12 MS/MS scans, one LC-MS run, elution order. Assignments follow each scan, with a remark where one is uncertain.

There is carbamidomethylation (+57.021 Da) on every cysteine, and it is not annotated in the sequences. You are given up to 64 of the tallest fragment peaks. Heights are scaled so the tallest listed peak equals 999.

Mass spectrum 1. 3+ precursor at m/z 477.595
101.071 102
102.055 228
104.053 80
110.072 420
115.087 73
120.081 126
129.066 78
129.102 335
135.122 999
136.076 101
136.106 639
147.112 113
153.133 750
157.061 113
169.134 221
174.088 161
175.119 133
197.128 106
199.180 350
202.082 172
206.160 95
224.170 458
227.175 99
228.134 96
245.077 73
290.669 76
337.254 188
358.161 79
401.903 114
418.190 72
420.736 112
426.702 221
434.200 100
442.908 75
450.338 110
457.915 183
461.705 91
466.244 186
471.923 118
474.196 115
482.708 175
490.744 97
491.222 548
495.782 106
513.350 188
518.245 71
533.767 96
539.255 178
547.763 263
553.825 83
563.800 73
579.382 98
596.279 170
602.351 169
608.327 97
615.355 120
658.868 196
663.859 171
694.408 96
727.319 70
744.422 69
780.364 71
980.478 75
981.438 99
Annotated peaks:
y1	153.133
y2	224.170
y3	337.254
y4	450.338
y5	579.382
b7 2+	426.702
b8	981.438
b8 2+	491.222
b9 2+	547.763
y1-H2O	135.122
y1-NH3	136.106
y2-H2O	206.160
b7-NH3 2+	418.190
b8-NH3 2+	482.708
b9-NH3 2+	539.255
p-NH3 3+	471.923
internal VEE	358.161
imm(Q)	101.071
imm(E)	102.055
imm(M)	104.053
Leading candidate: M(ox)EGQR(+6)VEELLAK(+6) [more likely than not, 75%] / another sequence or form [less likely, 25%]

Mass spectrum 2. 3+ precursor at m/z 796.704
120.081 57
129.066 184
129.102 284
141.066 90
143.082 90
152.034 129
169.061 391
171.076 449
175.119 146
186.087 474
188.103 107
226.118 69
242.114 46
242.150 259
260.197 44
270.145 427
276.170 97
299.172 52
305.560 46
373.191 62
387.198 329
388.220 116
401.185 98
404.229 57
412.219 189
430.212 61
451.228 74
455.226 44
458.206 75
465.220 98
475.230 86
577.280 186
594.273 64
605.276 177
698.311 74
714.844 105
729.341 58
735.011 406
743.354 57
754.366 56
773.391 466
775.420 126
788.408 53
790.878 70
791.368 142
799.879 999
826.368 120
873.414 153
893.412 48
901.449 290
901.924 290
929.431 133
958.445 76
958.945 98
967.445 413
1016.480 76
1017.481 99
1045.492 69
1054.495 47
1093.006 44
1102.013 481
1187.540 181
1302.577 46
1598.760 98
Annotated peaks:
y1	175.119
y4	475.230
y7	773.391
y7 2+	387.198
y9	901.449
y9 2+	451.228
y10	1016.480
y12	1187.540
y12 2+	594.273
y14 2+	714.844
y15 2+	743.354
y16	1598.760
y16 2+	799.879
y17 2+	873.414
y18 2+	901.924
y19 2+	967.445
y21 2+	1045.492
y22 2+	1102.013
y22 3+	735.011
b2	186.087
b5	455.226
y16-H2O 2+	790.878
y16-NH3 2+	791.368
y19-H2O 2+	958.445
y22-H2O 2+	1093.006
b2-NH3	169.061
internal GA	129.066
internal P(ox)G-CO	143.082
internal P(ox)G	171.076
internal QP(ox)	242.114
internal P(ox)K	242.150
internal P(ox)GV	270.145
internal GP(ox)K	299.172
internal P(ox)GVM	401.185
internal P(ox)GP(ox)K	412.219
internal P(ox)GVMG	458.206
internal P(ox)GVMGF	605.276
imm(F)	120.081
y19-H2O 2+ isotope	958.945
Leading candidate: GQP(ox)GVMGFP(ox)GP(ox)KGNDGAP(ox)GKNGER [more likely than not, 75%] / another sequence or form [less likely, 25%]

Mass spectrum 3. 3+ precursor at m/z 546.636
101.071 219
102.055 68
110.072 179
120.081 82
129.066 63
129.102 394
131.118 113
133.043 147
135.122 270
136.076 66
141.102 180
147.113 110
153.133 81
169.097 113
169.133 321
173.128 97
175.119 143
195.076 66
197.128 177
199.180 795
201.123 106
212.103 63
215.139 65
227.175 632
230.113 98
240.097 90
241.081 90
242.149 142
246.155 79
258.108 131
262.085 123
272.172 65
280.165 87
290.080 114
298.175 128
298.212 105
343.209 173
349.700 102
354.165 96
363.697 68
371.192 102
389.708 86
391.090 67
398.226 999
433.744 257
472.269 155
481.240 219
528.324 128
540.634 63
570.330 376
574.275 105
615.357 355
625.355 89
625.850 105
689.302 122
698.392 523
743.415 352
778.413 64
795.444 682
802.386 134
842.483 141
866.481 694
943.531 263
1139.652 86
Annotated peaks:
y1	175.119
y2	246.155
y3	343.209
y5	528.324
y6	615.357
y7	743.415
y8	842.483
y9	943.531
y9 2+	472.269
y11	1139.652
y11 2+	570.330
b2	258.108
b3	371.192
y7-NH3 2+	363.697
y12-H2O 2+	625.355
y12-NH3 2+	625.850
b2-H2O	240.097
b2-NH3	241.081
b3-NH3	354.165
b4-H2O	481.240
b7-H2O	778.413
a1	101.071
a2	230.113
p-H2O 3+	540.634
internal PVT-H2O	280.165
internal PVT	298.175
imm(E)	102.055
Leading candidate: QELQPVTVQSGKPAR [almost certain, 99%]
Chemical formula: C70H120N22O23
Share of listed intensity explained: 32%
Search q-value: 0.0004
Source protein: Titin (Ttn, A2ASS6)
Taxon: Mus musculus

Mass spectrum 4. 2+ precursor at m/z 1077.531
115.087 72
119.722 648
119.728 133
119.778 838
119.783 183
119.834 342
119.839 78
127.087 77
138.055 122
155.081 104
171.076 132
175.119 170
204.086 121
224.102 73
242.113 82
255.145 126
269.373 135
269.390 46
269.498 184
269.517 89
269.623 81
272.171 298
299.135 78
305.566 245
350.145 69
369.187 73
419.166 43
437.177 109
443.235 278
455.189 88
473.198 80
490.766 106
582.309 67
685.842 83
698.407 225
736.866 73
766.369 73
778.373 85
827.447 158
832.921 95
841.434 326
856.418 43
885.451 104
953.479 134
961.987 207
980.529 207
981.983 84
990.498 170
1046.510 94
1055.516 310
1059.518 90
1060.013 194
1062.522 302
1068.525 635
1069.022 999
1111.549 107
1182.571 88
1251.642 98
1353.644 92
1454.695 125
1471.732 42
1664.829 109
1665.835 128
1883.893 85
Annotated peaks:
y1	175.119
y2	272.171
y4	443.235
y6	698.407
y7	827.447
y13 2+	685.842
y14	1471.732
y16 2+	841.434
y19 2+	961.987
y20 2+	990.498
b6	473.198
b18 2+	856.418
y2-NH3	255.145
y3-NH3	369.187
y5-NH3	582.309
y10-NH3	1111.549
y13-NH3	1353.644
y14-NH3	1454.695
y16-NH3	1664.829
y16-NH3 2+	832.921
y19-NH3 2+	953.479
y20-NH3 2+	981.983
b6-H2O	455.189
b9-H2O	766.369
p-H2O 2+	1068.525
p-NH3 2+	1069.022
internal GP-CO	127.087
internal GP	155.081
internal SGP-H2O	224.102
internal SGP	242.113
internal SGPG	299.135
y16-NH3 isotope	1665.835
Leading candidate: SSGPGSPLTGNAATEEVRGNPR [highly likely, 90%]
Chemical formula: C87H144N30O34
Share of listed intensity explained: 50%
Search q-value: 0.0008
Source protein: Collagen alpha-1(XII) chain (Col12a1, Q60847)
Taxon: Mus musculus

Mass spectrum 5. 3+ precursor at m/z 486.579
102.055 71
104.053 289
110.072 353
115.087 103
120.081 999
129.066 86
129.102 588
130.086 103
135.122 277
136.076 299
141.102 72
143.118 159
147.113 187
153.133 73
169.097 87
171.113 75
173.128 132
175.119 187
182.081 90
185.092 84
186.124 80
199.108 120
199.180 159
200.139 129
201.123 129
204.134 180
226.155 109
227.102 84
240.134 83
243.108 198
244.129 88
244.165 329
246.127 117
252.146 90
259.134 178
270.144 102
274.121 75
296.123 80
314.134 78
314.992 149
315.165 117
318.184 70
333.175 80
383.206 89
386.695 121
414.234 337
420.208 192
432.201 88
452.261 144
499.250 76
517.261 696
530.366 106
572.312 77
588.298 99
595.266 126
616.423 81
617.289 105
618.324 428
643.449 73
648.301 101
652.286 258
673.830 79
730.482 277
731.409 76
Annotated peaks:
y1	147.113
y2	204.134
y3	333.175
y4	420.208
y5	517.261
y5 2+	259.134
y6	648.301
b2	201.123
y1-H2O	129.102
y1-NH3	130.086
y2-H2O	186.124
y3-H2O	315.165
y5-H2O	499.250
a2	173.128
internal PSE-H2O	296.123
internal PSE	314.134
imm(E)	102.055
imm(M)	104.053
imm(H)	110.072
imm(F)	120.081
Leading candidate: LSHR(cit)PAFMPSEGK [more likely than not, 80%] / another sequence or form [less likely, 20%]

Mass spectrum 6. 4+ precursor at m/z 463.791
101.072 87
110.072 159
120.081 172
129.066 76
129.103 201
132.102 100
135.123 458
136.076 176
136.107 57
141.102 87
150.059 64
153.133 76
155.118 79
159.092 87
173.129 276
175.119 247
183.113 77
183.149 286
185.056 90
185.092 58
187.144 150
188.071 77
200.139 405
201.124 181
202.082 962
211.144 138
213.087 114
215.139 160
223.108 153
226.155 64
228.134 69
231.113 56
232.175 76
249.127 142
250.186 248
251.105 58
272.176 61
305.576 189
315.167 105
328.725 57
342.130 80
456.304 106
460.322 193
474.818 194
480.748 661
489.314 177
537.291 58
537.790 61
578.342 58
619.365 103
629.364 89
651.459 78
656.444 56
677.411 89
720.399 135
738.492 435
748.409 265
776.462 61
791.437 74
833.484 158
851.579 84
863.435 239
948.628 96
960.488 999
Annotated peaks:
y1	153.133
y2	250.186
y4	460.322
y6	651.459
y7	738.492
y8	851.579
y9	948.628
y9 2+	474.818
b2	129.066
b8	791.437
y1-H2O	135.123
y1-NH3	136.107
y2-H2O	232.175
a2	101.072
Leading candidate: AGSNLK(+6)VDIPISGK(+6)PLPK(+6) [almost certain, 99%]
Chemical formula: C65[13C]18H144N22O24
Share of listed intensity explained: 20%
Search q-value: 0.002
Source protein: Titin (Ttn, A2ASS6)
Taxon: Mus musculus

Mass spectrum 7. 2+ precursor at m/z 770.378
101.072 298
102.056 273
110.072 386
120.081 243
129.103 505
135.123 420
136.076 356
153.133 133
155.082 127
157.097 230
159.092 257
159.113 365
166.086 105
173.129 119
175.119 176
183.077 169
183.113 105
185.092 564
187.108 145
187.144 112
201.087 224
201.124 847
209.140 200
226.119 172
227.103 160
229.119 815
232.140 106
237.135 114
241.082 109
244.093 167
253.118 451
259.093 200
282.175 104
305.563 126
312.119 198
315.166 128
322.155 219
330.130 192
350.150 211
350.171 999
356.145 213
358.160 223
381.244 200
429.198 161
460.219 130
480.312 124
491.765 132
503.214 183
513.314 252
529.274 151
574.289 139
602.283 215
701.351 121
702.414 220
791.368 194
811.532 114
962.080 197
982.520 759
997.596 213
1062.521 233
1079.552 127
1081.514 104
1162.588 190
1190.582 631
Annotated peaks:
y1	153.133
y2	282.175
y3	381.244
y4	480.312
y8	982.520
y8 2+	491.765
b2	229.119
b3	358.160
b4	429.198
y1-H2O	135.123
a2	201.124
internal EEA-H2O	312.119
internal EEA	330.130
internal EPE	356.145
internal PEEF	503.214
internal PEEFV	602.283
internal PEEFVV	701.351
imm(E)	102.056
imm(F)	120.081
Leading candidate: VEEAEPEEFVVEK(+6) [almost certain, 99%]
Chemical formula: C62[13C]6H104N14O26
Share of listed intensity explained: 35%
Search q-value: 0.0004
Source protein: Chromobox protein homolog 3 (Cbx3, P23198)
Taxon: Mus musculus

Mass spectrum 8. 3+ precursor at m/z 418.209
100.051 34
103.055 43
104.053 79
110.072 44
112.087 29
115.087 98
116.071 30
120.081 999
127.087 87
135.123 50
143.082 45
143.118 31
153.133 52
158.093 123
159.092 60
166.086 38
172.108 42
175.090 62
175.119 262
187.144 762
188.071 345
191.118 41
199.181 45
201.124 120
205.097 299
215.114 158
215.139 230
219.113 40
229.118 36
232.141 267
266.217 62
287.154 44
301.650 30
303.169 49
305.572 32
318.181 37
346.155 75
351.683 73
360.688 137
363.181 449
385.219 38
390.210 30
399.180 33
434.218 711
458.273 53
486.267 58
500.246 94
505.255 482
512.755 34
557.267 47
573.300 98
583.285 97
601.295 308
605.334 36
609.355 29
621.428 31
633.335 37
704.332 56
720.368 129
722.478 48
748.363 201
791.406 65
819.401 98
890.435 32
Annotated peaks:
y1	175.119
y2	232.141
y3	363.181
y4	434.218
y5	505.255
y9 2+	512.755
b2	229.118
b3	385.219
b4	500.246
b5	601.295
b6	748.363
b7	819.401
b8	890.435
y1-NH3	158.093
y2-NH3	215.114
y3-NH3	346.155
b5-H2O	583.285
a2	201.124
a5	573.300
a6	720.368
a7	791.406
internal AA-CO	115.087
internal AA	143.082
internal FA-CO	191.118
internal FA	219.113
internal LRDT	486.267
imm(M)	104.053
imm(R-NH3)	112.087
imm(F)	120.081
Leading candidate: DLRDTFAAMGR [almost certain, 99%]
Chemical formula: C52H85N17O17S
Share of listed intensity explained: 63%
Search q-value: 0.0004

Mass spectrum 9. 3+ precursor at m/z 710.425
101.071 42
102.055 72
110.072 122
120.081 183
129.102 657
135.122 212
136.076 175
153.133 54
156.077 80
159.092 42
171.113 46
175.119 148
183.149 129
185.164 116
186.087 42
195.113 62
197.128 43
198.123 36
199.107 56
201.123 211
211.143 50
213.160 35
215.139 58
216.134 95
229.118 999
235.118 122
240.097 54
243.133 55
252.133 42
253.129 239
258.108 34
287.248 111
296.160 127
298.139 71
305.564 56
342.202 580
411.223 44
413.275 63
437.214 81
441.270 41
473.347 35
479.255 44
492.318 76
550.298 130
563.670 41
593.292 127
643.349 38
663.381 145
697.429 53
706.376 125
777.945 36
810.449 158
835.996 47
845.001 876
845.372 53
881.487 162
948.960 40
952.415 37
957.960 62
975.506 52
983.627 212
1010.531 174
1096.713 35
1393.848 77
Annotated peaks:
y1	153.133
y2	287.248
y4	473.347
y9	983.627
y9 2+	492.318
y10	1096.713
y13	1393.848
y13 2+	697.429
y16 2+	845.001
b2	229.118
b3	342.202
b4	441.270
y1-H2O	135.122
y16-H2O 2+	835.996
a2	201.123
a4	413.275
internal PT-CO	171.113
internal IP-CO	183.149
internal LV-CO	185.164
internal PP	195.113
internal VP	197.128
internal PT	199.107
internal IP	211.143
internal LV	213.160
internal EL-CO	215.139
internal EL	243.133
internal PPT	296.160
internal PAE	298.139
internal PAEI	411.223
internal PPTPAE	593.292
imm(Q)	101.071
imm(E)	102.055
Leading candidate: VELVPPTPAEIPTAIQSVK(+6)K(+6) [highly likely, 90%]
Chemical formula: C85[13C]12H165N23O29
Share of listed intensity explained: 58%
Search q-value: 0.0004
Source protein: ATP synthase F(0) complex subunit g, mitochondrial (Atp5mg, Q9CPQ8)
Taxon: Mus musculus

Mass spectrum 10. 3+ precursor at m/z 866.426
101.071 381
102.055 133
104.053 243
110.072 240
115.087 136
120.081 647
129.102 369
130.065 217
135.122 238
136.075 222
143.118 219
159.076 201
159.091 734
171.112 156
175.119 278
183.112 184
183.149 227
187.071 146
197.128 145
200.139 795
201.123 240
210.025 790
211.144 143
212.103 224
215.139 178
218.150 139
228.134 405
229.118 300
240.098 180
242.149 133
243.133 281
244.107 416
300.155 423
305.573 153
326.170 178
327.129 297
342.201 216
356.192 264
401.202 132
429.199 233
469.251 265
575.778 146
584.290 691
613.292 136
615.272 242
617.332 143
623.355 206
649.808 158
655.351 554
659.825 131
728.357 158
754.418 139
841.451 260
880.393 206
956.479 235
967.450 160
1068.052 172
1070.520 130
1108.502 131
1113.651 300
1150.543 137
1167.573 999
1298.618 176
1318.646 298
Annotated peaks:
y2	218.150
y4	469.251
y6	655.351
y7	754.418
y8	841.451
y9	956.479
y10	1070.520
y11	1167.573
y11 2+	584.290
y12	1298.618
y12 2+	649.808
b2	187.071
b3	300.155
b4	429.199
b5	615.272
b6	728.357
y1-H2O	129.102
y2-H2O	200.139
y2-NH3	201.123
y11-NH3	1150.543
y11-NH3 2+	575.778
a2	159.076
a4	401.202
internal GIG	228.134
internal PND	327.129
imm(E)	102.055
imm(M)	104.053
imm(H)	110.072
imm(W)	159.091
Leading candidate: ADLEWLRGIGWMPNDSVSVNHAK with an M+2 precursor [highly likely, 90%]
Chemical formula: C115H175N33O34S
Share of listed intensity explained: 52%
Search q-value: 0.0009
Source protein: Nebulin (Neb, A0A571BF58)
Taxon: Mus musculus

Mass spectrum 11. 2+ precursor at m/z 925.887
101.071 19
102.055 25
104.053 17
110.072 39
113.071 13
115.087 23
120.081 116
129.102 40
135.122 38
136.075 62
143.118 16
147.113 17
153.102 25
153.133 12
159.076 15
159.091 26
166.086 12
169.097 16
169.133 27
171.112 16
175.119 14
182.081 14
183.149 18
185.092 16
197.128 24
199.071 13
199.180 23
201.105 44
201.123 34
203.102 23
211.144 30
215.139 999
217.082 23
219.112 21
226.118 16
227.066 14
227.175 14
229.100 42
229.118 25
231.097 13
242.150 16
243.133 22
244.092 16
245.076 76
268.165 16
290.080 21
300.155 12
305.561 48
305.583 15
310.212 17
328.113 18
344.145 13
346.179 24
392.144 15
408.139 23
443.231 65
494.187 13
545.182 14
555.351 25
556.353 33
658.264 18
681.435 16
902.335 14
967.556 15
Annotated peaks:
y2	215.139
y3	346.179
y4	443.231
b2	245.076
b5	545.182
b6	658.264
b8	902.335
y2-H2O	197.128
b2-H2O	227.066
a2	217.082
internal GL-CO	143.118
internal GL	171.112
internal PM-CO	201.105
internal LD-CO	201.123
internal PM	229.100
internal LD	229.118
internal EN	244.092
internal DEV	344.145
internal DEY	408.139
imm(E)	102.055
imm(M)	104.053
imm(Y)	136.075
Leading candidate: DEENGLDEYDEVPMPV [highly likely, 90%]
Chemical formula: C78H115N17O33S
Share of listed intensity explained: 63%
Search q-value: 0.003
Source protein: Band 3 anion transport protein (Slc4a1, P04919)
Taxon: Mus musculus

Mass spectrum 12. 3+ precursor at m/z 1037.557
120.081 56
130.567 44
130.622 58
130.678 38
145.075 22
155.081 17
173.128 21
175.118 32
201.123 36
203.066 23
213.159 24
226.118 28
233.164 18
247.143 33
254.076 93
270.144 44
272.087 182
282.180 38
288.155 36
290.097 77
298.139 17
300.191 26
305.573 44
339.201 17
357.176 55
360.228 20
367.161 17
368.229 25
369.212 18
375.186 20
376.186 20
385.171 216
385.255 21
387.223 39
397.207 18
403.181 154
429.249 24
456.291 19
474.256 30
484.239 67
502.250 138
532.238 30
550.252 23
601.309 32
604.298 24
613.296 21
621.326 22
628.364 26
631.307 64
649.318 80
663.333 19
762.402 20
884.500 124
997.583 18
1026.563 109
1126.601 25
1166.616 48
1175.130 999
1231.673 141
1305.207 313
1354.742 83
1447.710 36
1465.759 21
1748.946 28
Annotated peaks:
y1	175.118
y3	385.255
y4	456.291
y8	884.500
y9	997.583
y16	1748.946
y18 2+	1026.563
y20 2+	1126.601
y21 2+	1175.130
y22 2+	1231.673
y23 2+	1305.207
y24 2+	1354.742
b2	203.066
b3	290.097
b4	403.181
b5	502.250
b6	649.318
b7	762.402
y3-NH3	368.229
y21-NH3 2+	1166.616
b3-H2O	272.087
b4-H2O	385.171
b5-H2O	484.239
b6-H2O	631.307
a4	375.186
a5	474.256
a6	621.326
internal SL-CO	173.128
internal SL	201.123
internal LV	213.159
internal VF	247.143
internal SSL-H2O	270.144
internal IPA	282.180
internal SSL	288.155
internal PAE	298.139
internal SLV	300.191
internal PLQ	339.201
internal LVF	360.228
internal SSLV	387.223
internal FIPA	429.249
internal PAEFR	601.309
imm(F)	120.081
Leading candidate: DSSLVFIPAEFRPAPLQNMLPSLMAPLR [almost certain, 99%]
Chemical formula: C142H228N36O38S2
Share of listed intensity explained: 84%
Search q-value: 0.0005
Source protein: Collagen alpha-3(VI) chain (Col6a3, E9PWQ3)
Taxon: Mus musculus

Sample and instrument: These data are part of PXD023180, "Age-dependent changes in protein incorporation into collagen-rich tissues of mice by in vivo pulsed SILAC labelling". The sample originates from Mus musculus. Proteins were proteolysed with trypsin. The data were collected using HCD fragmentation.